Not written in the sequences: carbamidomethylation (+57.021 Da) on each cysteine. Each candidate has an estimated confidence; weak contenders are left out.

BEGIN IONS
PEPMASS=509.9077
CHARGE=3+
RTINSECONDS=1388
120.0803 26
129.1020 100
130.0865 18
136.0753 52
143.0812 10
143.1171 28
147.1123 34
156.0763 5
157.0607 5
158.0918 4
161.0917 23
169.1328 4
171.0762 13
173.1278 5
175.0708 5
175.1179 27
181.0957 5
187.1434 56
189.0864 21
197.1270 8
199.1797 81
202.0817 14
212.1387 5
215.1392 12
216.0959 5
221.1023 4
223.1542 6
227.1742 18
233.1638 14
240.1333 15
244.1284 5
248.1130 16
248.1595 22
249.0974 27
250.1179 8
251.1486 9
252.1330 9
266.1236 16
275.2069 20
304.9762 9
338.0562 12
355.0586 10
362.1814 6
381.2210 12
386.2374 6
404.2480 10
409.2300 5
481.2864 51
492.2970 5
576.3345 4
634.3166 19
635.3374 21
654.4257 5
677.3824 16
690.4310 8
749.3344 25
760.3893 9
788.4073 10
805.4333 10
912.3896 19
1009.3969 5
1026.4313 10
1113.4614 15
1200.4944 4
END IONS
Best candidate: LLTSSNYDDDEKK
Confidence: secure
Modifications: none; Theoretical neutral mass: 1526.7100 Da; Error: -5.7 ppm; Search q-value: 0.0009
Explained peaks:
129.1020,y1-H2O
130.0865,y1-NH3
136.0753,Y immonium
147.1123,y1
199.1797,a2
227.1742,b2
275.2069,y2
386.2374,y3-H2O
404.2480,y3
749.3344,y6
912.3896,y7
1009.3969,y8-NH3
1026.4313,y8
1113.4614,y9
1200.4944,y10

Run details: Sample species: Mus musculus. The sample: material: male germ cells; fraction: fraction 5. Proteolysis was carried out with trypsin. Recorded with HCD fragmentation (instrument: Q Exactive HF).